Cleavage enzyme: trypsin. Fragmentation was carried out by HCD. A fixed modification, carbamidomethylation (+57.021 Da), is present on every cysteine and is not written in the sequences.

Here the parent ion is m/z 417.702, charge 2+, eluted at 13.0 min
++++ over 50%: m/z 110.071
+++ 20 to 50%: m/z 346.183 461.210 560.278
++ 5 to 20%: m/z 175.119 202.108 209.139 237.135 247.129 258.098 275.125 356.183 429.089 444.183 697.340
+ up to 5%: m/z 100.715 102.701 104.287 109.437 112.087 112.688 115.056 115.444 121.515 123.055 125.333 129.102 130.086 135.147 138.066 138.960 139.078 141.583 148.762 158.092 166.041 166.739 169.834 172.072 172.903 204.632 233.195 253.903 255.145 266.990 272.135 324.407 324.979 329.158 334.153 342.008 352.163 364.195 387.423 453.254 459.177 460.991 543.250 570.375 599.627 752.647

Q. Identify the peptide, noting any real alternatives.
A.
1) HHVN(deam)GNR, 99%

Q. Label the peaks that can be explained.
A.
  110.071 imm H
  112.087 imm R-NH3
  158.092 y1-NH3
  172.072 int GN
  175.119 y1
  209.139 int HV-CO
  237.135 int HV
  247.129 a2
  272.135 y2-NH3
  275.125 b2
  329.158 y3-NH3
  346.183 y3
  352.163 int HVN(deam)
  356.183 b3-H2O
  444.183 y4-NH3
  461.210 y4
  543.250 y5-NH3
  560.278 y5
  697.340 y6

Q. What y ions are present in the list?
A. y1, y3, y4, y5 and y6.

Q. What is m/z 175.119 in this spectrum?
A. m/z 175.119 corresponds to y1, i.e. the last residue (R), charge 1+.

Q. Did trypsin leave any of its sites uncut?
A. The peptide contains none.